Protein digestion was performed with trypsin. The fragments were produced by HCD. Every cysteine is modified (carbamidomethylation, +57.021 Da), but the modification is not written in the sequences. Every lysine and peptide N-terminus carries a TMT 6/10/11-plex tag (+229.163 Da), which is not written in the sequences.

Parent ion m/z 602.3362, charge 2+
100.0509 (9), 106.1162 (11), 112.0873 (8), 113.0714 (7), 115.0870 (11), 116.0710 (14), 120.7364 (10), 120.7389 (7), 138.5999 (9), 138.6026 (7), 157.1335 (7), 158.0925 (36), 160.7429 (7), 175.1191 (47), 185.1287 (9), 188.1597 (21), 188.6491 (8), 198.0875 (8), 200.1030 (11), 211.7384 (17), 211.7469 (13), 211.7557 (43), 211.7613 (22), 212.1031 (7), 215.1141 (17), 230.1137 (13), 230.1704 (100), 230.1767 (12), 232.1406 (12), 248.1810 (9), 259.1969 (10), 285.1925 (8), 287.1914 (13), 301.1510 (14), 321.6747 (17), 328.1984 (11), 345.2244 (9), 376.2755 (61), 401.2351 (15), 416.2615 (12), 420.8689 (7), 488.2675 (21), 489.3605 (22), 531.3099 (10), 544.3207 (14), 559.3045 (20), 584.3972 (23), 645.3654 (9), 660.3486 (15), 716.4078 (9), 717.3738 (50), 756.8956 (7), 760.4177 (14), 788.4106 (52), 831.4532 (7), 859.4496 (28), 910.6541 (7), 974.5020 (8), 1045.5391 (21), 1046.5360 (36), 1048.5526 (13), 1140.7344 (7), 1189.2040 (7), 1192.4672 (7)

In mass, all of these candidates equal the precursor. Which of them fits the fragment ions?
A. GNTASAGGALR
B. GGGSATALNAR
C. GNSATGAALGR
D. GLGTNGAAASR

C, that is, GNSATGAALGR. Count the b and y ions that match: 7 for A, 9 for B, 15 for C and 2 for D.

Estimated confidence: 0.99
Explained peaks: imm R-NH3 112.09; y1-NH3 158.09; y1 175.12; int GAA 200.10; int ATG-H2O 212.10; y2-NH3 215.11; int ATG 230.11; cleaved tag 230.17; y2 232.14; a1 259.20; b1 287.19; int ATGA 301.15; y3-NH3 328.20; y3 345.22; b2 401.24; y4 416.26; b3 488.27; a4 531.31; y6 544.32; b4 559.30; y7 645.37; b5 660.35; y8 716.41; b6 717.37; a7 760.42; b7 788.41; a8 831.45; b8 859.45